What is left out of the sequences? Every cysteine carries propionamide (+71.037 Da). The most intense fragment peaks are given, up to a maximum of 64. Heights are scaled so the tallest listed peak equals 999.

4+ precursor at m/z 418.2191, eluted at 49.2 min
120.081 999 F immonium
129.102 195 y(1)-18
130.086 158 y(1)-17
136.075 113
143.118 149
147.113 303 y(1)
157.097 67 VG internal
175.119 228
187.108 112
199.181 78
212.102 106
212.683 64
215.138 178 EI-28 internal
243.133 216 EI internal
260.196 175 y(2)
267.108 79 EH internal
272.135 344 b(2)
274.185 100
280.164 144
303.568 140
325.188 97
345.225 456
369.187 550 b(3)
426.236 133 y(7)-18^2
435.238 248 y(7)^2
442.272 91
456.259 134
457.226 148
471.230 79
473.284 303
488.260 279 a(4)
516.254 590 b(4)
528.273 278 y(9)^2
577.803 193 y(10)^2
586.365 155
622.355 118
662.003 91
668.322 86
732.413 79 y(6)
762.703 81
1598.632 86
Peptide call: RDPFVGEHTEEILK, probability 0.99
Modified residues: none
Molecular formula: C74H116N20O24
Mass error: +0.1 ppm
Bond coverage: 8 of 13
Protein's organism: Bos taurus
Residues the ladder does not order: R1-D2, G6-E7, T9-I12

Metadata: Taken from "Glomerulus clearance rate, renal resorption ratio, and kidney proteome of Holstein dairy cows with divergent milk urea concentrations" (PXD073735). In terms of species, the sample is from Bos taurus. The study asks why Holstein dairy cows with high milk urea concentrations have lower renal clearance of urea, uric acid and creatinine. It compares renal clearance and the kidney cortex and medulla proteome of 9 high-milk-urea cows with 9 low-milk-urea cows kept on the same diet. Recorded for this sample: strain: German Holstein; material: kidney cortex and medulla; medium: total mixed ration, 15% crude protein. The digesting enzyme was trypsin. Acquisition was done on Q Exactive HF.